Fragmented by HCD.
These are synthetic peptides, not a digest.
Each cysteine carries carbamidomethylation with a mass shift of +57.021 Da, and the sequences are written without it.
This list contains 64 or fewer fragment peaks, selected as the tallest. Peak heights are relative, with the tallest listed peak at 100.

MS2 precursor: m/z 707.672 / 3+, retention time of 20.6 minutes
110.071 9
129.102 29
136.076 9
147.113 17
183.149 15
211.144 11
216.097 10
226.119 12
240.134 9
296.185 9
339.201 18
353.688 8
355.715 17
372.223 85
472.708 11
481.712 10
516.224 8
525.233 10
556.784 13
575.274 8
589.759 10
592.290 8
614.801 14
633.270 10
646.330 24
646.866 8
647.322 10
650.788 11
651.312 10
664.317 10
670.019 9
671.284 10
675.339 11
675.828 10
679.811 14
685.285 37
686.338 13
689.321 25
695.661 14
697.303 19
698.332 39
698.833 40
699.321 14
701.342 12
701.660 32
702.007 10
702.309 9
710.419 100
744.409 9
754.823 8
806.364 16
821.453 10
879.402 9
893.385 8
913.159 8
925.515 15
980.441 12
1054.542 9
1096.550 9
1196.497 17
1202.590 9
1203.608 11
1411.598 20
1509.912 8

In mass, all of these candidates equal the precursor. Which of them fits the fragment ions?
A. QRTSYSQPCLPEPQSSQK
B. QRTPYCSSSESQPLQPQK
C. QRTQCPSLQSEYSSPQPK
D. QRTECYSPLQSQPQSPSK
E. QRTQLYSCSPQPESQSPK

The answer is B. Number of matched b and y ions: 1 for A, 14 for B, 3 for C, 1 for D and 2 for E.

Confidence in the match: 99%
Peak identities:
* 129.102 = y1-H2O
* 136.076 = immonium Y
* 147.113 = y1
* 183.149 = PL-CO internal
* 211.144 = PL internal
* 216.097 = SQ internal
* 226.119 = QP internal
* 339.201 = QPL internal
* 355.715 = y6++
* 372.223 = y3
* 481.712 = b8-H2O++
* 525.233 = b9-H2O++
* 589.759 = b10-H2O++
* 614.801 = y11++
* 633.270 = b11-H2O++
* 646.330 = b5
* 697.303 = b12-H2O++
* 701.660 = p-H2O+++
* 702.007 = p-NH3+++
* 710.419 = y6
* 754.823 = b13++
* 806.364 = b6
* 821.453 = y7-NH3
* 893.385 = b7
* 925.515 = y8
* 980.441 = b8
* 1054.542 = y9
* 1196.497 = b10
* 1411.598 = b12